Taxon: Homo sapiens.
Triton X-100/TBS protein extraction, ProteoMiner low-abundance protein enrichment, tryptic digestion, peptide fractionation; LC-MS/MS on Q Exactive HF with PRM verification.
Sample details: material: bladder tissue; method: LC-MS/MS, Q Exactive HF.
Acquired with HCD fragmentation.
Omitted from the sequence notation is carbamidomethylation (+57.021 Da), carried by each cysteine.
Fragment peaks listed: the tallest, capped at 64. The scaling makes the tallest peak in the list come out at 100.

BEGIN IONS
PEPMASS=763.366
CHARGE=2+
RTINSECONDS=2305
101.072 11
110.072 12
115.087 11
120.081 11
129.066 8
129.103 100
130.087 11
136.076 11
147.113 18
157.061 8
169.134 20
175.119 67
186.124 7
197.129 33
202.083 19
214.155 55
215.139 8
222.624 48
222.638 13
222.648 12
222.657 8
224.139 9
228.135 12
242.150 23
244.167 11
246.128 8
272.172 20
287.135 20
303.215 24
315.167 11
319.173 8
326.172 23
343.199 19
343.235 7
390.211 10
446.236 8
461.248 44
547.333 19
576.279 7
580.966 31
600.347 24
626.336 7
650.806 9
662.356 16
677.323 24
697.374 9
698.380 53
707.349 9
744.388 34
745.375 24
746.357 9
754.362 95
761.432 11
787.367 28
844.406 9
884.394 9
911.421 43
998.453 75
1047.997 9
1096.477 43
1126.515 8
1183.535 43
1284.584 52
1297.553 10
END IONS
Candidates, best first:
1. QLTGQSFSTDAAGSR, 99%
Calculated mass: 1524.7168 Da | Share of listed intensity explained: 48% | Source protein: Serine/threonine-protein kinase A-Raf (ARAF, P10398) | Position in protein: 233-247 | Species: Homo sapiens | Order not fixed by the main ion series: Q1-L2, F7-S8, G13-S14
Fragment assignments: 175.119 y1 | 319.173 y3 | 390.211 y4 | 461.248 y5 | 576.279 y6 | 677.323 y7 | 911.421 y9 | 998.453 y10 | 1126.515 y11 | 1183.535 y12 | 1284.584 y13 | 242.150 b2 | 343.199 b3 | 224.139 b2-H2O | 326.172 b3-NH3 | 101.072 a1 | 214.155 a2 | 754.362 p-H2O++ | 129.066 internal AG | 197.129 internal LT-H2O | 215.139 internal LT | 287.135 internal TGQ | 120.081 imm(F)